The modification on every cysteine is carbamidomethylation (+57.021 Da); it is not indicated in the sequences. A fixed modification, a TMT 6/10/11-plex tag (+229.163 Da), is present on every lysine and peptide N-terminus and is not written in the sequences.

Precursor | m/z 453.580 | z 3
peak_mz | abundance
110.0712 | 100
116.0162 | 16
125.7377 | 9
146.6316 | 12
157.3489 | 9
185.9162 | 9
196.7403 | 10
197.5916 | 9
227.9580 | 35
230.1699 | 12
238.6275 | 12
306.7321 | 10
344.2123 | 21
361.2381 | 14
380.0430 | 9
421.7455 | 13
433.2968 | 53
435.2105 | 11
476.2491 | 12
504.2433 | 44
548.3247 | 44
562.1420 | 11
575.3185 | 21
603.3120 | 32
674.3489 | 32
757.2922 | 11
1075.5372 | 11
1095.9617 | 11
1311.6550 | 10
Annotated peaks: 433.30 [y2 +GK], 548.32 [y3 +D], 344.21 [b1 +N], 504.24 [b2 +C], 603.31 [b3 +V], 674.35 [b4 +A], 476.25 [a2], 575.32 [a3], 110.07 [immonium H], 230.17 [tag ion]
First choice: NCVAHDGK, 99%
Mods: only the fixed ones | Elemental formula: C51[13C]8H97N15[15N]2O17S | Matched intensity: 61% | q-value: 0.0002 | Neutral mass: 1357.718 Da

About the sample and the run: Sample source (organism): Drosophila melanogaster. Experimental condition: material: embryos; time: 18-24 h after egg laying; extract: anti-HA immunoprecipitation; mixed conditions: BRWD3-HA IP and Oregon-R control IP, 3 replicates each. The protease used was trypsin. Instrument = Orbitrap Fusion; fragmentation = HCD.